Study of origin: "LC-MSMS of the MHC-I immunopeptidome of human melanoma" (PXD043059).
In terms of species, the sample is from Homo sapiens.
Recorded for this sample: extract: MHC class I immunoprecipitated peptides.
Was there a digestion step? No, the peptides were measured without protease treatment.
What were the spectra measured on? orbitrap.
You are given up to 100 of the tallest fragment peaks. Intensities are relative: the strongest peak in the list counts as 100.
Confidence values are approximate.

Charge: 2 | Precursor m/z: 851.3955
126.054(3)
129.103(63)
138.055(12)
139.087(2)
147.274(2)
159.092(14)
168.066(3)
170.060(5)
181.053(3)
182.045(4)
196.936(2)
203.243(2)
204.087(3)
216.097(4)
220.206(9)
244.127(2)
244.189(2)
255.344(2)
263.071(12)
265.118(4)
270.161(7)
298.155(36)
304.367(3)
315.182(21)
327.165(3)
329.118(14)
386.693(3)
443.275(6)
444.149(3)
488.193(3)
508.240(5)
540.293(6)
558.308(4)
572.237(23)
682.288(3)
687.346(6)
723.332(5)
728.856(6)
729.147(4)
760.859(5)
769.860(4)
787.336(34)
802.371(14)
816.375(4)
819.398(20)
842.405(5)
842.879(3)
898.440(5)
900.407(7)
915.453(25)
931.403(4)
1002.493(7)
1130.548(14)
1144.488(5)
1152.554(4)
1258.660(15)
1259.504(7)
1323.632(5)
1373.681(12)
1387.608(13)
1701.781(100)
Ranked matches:
#1 KWKDEDISQKDM(ox)Y - 99%
Formula: C74H112N18O26S; Error: +2.9 ppm; Explained intensity: 73%; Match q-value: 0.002; Protein match: Holocytochrome c-type synthase (HCCS, P53701); Location: 136-148; Organism: Homo sapiens; Order not shown by the fragments: K1-W2
Peak annotations: parent (1701.781); b2-NH3 (298.155); y6 (787.336); b7 (915.453); y4 (572.237); b2 (315.182); parent-CH4SO²⁺ (819.398); b10 (1258.660); b6 (802.371); Imm-W (159.092); y2 (329.118); b9 (1130.548); y11 (1387.608); internal-DM(ox) (263.071); b11 (1373.681); y10 (1259.504); b8 (1002.493); y7 (900.407); b3 (443.275); b5 (687.346); b4-H2O (540.293); y4-CH4SO (508.240); b12²⁺ (760.859); y6-CH4SO (723.332); y9 (1144.488); b7-NH3 (898.440); internal-SQ (216.097); y2-CH4SO (265.118); b4 (558.308); parent-NH3²⁺ (842.879); y3 (444.149); y5-H2O (682.288); internal-KD (244.127)